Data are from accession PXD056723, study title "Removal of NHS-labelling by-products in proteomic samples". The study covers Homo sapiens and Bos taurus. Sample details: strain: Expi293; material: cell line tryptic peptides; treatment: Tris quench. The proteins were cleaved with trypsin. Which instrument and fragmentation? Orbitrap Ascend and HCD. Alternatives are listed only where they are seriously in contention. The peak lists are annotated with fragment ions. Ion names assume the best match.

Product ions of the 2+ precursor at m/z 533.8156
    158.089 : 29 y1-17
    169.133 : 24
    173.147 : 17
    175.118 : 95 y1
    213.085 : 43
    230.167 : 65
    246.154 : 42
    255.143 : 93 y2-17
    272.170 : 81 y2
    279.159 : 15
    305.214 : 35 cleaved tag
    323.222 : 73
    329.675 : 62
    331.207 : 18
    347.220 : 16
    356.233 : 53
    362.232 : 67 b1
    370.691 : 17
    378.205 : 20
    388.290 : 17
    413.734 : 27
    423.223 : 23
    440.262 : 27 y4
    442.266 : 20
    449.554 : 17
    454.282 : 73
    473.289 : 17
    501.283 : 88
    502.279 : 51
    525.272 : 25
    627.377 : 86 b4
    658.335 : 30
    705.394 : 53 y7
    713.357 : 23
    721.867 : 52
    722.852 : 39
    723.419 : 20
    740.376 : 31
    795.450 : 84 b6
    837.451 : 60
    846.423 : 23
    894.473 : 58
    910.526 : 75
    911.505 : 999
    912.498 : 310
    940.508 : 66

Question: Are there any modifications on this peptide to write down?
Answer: Yes. Mods: a TMTpro tag on the N-terminus.

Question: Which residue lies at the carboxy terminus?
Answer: R, arginine.

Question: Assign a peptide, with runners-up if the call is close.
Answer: [TMTpro]-GPPAPAPR
Match probability: 95%

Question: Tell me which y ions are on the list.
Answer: y1, y2, y4 and y7.

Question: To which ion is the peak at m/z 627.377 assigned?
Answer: m/z 627.377 represents b4, namely the first 4 residues (GPPA), charge 1+.

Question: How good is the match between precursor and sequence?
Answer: The computed m/z is 533.8201; the error is therefore -8.4 ppm.

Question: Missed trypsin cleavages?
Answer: Zero.